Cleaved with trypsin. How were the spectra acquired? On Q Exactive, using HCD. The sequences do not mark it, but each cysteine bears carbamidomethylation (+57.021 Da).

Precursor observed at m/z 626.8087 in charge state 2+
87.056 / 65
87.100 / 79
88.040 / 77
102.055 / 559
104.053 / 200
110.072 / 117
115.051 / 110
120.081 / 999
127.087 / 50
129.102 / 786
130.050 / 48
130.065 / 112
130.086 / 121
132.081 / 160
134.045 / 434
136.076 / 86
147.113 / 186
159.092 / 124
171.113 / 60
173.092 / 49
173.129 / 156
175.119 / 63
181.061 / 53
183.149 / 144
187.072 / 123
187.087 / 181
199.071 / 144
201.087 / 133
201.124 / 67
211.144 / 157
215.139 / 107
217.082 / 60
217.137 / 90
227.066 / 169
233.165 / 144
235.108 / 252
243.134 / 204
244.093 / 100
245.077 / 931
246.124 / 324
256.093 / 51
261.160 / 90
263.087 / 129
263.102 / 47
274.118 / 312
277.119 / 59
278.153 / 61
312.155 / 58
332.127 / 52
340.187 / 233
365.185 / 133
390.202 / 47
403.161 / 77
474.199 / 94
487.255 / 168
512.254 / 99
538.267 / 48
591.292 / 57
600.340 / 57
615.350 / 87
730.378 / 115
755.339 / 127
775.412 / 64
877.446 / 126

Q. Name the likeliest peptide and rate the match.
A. DFKPLEFLEN[Deamidated], probability 0.99

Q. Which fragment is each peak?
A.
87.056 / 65 [?]
87.100 / 79 [?]
88.040 / 77 [a1]
102.055 / 559 [immonium E]
104.053 / 200 [?]
110.072 / 117 [?]
115.051 / 110 [?]
120.081 / 999 [immonium F]
127.087 / 50 [?]
129.102 / 786 [?]
130.050 / 48 [?]
130.065 / 112 [?]
130.086 / 121 [?]
132.081 / 160 [?]
134.045 / 434 [y1]
136.076 / 86 [?]
147.113 / 186 [?]
159.092 / 124 [?]
171.113 / 60 [?]
173.092 / 49 [?]
173.129 / 156 [?]
175.119 / 63 [?]
181.061 / 53 [?]
183.149 / 144 [?]
187.072 / 123 [?]
187.087 / 181 [?]
199.071 / 144 [?]
201.087 / 133 [?]
201.124 / 67 [?]
211.144 / 157 [?]
215.139 / 107 [?]
217.082 / 60 [?]
217.137 / 90 [?]
227.066 / 169 [?]
233.165 / 144 [?]
235.108 / 252 [a2]
243.134 / 204 [?]
244.093 / 100 [?]
245.077 / 931 [y2-H2O]
246.124 / 324 [?]
256.093 / 51 [?]
261.160 / 90 [?]
263.087 / 129 [y2]
263.102 / 47 [b2]
274.118 / 312 [?]
277.119 / 59 [?]
278.153 / 61 [?]
312.155 / 58 [?]
332.127 / 52 [?]
340.187 / 233 [internal PLE]
365.185 / 133 [?]
390.202 / 47 [internal LEF]
403.161 / 77 [?]
474.199 / 94 [?]
487.255 / 168 [b8-NH3++]
512.254 / 99 [?]
538.267 / 48 [?]
591.292 / 57 [?]
600.340 / 57 [internal PLEFL]
615.350 / 87 [?]
730.378 / 115 [b6]
755.339 / 127 [?]
775.412 / 64 [?]
877.446 / 126 [b7]

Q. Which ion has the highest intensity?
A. m/z 120.081: immonium F, the immonium ion of phenylalanine.